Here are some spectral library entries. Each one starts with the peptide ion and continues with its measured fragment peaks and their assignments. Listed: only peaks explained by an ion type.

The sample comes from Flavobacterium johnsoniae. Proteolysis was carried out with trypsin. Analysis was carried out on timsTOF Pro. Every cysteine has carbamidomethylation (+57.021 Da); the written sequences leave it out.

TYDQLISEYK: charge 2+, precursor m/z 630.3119
```
237.121=3410 = a(2)
265.117=1849 = b(2)
311.169=906 = y(5)-H2O++
357.176=1499 = internal DQL
362.131=682 = b(3)-H2O
380.146=1507 = b(3)
439.215=682 = y(3)
520.234=969 = internal YDQL
526.251=5126 = y(4)
571.284=709 = y(9)-NH3++
621.284=2505 = b(5)
639.330=6318 = y(5)
752.417=5244 = y(6)
880.468=2396 = y(7)
978.487=906 = y(8)-NH3
995.509=9999 = y(8)
1259.612=2173 = precursor
```
Conf.: near certain

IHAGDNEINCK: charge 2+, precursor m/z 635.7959
```
307.147=510 = y(2)
421.186=1123 = y(3)
627.284=1544 = precursor-NH3++
777.363=370 = y(6)
949.406=1308 = y(8)
1020.441=3504 = y(9)
1157.504=4404 = y(10)
1270.587=9999 = precursor
```
Conf.: near certain